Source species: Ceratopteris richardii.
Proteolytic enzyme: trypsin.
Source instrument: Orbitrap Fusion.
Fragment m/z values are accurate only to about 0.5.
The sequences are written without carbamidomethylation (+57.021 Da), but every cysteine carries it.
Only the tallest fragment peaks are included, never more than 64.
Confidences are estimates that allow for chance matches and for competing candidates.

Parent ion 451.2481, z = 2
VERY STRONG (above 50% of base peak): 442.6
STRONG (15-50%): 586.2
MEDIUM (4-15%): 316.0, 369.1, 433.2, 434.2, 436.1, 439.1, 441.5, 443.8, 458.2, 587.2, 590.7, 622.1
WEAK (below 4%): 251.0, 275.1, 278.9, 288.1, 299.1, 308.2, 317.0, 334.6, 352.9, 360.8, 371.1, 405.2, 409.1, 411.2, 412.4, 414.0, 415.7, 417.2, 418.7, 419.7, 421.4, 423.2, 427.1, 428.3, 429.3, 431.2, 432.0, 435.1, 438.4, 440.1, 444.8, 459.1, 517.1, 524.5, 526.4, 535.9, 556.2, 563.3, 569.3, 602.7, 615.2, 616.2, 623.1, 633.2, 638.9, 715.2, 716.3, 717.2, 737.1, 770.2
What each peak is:
458.2	y4
586.2	y5 +Q
316.0	b2 +WE
569.3	y5-NH3
442.6	prec-H2O^2
459.1	y4 iso1
587.2	y5 iso1
Suggested sequence: WEQGLLR
Certainty: more likely than not, 80%